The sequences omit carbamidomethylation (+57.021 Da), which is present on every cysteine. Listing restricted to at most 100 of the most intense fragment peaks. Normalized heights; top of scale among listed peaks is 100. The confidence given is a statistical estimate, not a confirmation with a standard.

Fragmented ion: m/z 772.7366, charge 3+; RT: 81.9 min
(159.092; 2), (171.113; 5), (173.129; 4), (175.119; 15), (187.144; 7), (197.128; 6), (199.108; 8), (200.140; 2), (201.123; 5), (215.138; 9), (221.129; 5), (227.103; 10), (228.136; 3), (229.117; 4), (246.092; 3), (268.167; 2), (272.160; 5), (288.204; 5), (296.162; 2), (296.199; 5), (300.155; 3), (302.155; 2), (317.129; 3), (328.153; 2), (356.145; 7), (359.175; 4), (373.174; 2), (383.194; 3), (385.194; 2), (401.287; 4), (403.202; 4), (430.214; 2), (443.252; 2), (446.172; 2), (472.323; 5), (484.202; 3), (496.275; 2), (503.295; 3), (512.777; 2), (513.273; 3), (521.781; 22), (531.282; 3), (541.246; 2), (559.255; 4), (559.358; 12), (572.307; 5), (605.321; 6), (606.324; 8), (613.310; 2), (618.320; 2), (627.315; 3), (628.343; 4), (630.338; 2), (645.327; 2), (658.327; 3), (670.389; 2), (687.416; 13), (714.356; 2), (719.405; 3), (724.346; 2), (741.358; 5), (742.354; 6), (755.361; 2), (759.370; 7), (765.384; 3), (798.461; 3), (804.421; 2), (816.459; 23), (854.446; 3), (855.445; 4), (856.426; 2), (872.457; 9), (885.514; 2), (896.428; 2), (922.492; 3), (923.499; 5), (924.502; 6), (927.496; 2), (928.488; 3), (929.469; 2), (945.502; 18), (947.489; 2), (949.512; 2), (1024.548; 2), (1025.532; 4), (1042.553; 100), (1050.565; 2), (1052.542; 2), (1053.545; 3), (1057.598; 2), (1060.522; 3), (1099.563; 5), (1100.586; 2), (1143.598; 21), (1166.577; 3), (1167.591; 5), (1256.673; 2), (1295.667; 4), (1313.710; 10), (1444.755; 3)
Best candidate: LTVEAMNIMGITPEEQSALLR
Match probability: 0.99
Formula: C99H170N26O33S2
Theoretical neutral mass: 2315.1865 Da
Precursor error: +0.6 ppm
Share of listed intensity explained: 76%
Cleavages seen: 17 of 20
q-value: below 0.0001
Source protein: Myosin motor domain-containing protein (DPMN_026642, A0A9D4RDQ0)
Protein positions: 229-249
Protein's organism: Dreissena polymorpha
Assigned peaks: internal GI (171.113), internal TV-CO (173.129), y1 (175.119), a2 (187.144), b2-H2O (197.128), internal TP (199.108), internal NI-CO (200.140), internal TV (201.123), b2 (215.138), internal PE (227.103), internal NI (228.136), internal VE (229.117), internal MN (246.092), internal GIT (272.160), y2 (288.204), b3-H2O (296.199), internal VEA (300.155), internal IMG (302.155), internal AMN (317.129), internal TPE (328.153), internal PEE (356.145), internal MNI (359.175), y3 (401.287), internal MGIT (403.202), internal AMNI (430.214), b4 (443.252), internal EAMN (446.172), y4 (472.323), internal PEEQ (484.202), b5-H2O (496.275), y9-H2O^2 (512.777), y9-NH3^2 (513.273), y9^2 (521.781), y5 (559.358), y10^2 (572.307), b6-H2O (627.315), b6 (645.327), y6-NH3 (670.389), y6 (687.416), y13-NH3^2 (714.356), b7-H2O (741.358), b7-NH3 (742.354), b7 (759.370), y7 (816.459), b8-H2O (854.446), b8 (872.457), y8-H2O (927.496), y8 (945.502), y9-H2O (1024.548), y9-NH3 (1025.532), y9 (1042.553), b10 (1060.522), y10 (1143.598), y11 (1256.673), y12 (1313.710), y13 (1444.755)

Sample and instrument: The material is from Dreissena polymorpha. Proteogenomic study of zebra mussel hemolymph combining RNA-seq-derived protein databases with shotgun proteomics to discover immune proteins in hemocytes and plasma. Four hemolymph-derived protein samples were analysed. The proteins underwent trypsin digestion. Instrument of acquisition: Q Exactive.